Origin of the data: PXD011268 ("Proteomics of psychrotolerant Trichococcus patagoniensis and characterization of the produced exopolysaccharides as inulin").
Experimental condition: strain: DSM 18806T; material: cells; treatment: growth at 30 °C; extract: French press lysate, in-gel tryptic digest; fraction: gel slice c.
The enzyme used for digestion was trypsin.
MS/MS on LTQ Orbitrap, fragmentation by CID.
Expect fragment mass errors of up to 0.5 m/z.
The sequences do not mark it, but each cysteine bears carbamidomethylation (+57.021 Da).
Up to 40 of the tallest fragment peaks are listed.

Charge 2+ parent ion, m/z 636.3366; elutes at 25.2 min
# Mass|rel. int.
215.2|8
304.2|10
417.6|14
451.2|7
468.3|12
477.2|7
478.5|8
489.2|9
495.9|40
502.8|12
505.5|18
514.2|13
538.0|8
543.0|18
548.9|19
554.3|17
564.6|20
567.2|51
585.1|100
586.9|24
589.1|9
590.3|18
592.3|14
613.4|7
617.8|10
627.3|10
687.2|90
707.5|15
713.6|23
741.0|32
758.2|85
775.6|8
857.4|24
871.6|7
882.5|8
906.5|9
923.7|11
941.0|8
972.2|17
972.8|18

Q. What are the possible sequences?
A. SVLTLAPDNGER
Confidence in the match: high
Lower-ranked matches: none in contention

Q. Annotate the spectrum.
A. 304.2 (y2) | 590.3 (y5) | 687.2 (y6) | 758.2 (y7) | 871.6 (y8) | 972.2 (y9) | 514.2 (b5) | 585.1 (b6) | 567.2 (b6-H2O) | 627.3 (parent-H2O^2+)